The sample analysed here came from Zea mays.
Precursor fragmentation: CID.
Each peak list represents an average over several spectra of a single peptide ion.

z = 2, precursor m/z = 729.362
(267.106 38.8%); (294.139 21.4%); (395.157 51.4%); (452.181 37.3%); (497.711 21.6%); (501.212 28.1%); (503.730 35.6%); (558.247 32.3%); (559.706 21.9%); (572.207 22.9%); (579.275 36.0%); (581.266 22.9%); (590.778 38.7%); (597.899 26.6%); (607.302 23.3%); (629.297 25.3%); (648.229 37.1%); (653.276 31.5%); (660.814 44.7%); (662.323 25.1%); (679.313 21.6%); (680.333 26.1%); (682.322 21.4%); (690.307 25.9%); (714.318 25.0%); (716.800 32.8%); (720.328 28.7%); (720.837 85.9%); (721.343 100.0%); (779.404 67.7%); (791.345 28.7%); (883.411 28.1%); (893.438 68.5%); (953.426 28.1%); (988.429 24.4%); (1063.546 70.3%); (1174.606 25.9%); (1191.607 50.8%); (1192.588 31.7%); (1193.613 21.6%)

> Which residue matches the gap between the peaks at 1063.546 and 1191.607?
gap=128.061; residue=glutamine (Q); residue mass=128.059

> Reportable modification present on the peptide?
No, nothing to report.

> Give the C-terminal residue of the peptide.
Residue: arginine (R).

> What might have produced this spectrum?
1. HEQGINTTMAISR (0.99)

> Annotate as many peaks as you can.
267.106: b2, 395.157: b3, 452.181: b4, 497.711: b9-H2O++, 660.814: y12++, 679.313: b6, 720.328: prec-H2O++, 720.837: prec-NH3++, 721.343: prec-NH3++ isotope, 779.404: y7, 893.438: y8, 1063.546: y10, 1174.606: y11-NH3, 1191.607: y11

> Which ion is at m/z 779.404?
m/z 779.404 is due to y7, that is, the last 7 residues (TTMAISR), charge 1+.